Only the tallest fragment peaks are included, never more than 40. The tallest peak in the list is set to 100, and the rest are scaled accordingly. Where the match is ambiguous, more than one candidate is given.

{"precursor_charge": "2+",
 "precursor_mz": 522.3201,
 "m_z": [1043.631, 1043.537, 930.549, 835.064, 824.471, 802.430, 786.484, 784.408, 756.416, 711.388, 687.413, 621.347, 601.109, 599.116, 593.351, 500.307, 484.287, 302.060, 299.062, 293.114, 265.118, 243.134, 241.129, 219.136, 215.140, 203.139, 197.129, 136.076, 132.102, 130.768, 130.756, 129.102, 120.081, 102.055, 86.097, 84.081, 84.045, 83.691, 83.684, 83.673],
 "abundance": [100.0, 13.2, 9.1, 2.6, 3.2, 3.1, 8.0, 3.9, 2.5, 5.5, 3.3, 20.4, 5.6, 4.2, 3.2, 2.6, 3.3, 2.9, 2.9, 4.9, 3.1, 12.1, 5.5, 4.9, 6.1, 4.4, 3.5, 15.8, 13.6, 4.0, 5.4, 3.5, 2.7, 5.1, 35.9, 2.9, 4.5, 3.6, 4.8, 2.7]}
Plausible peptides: {"TRVQSRLAL": "99%"}
Calculated monoisotopic mass: 1042.6247 Da
Precursor error: +0.9 ppm
Observed mass: 1042.626 Da
Fragment annotation:
Q-NH3 immonium: 84.045
L/I immonium: 86.097
y1: 132.102
y2: 203.139
b2-NH3: 241.129
y6: 687.413
b6-NH3: 711.388
y7: 786.484
b7-NH3: 824.471
p: 1043.631

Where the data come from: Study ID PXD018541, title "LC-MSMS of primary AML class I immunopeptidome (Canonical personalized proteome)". organism=Homo sapiens. The sample: material: leukemic blasts; clinical group: acute myeloid leukemia; extract: MHC class I peptides. These are peptides measured without any protease digest. Note that the instrument was Q Exactive HF.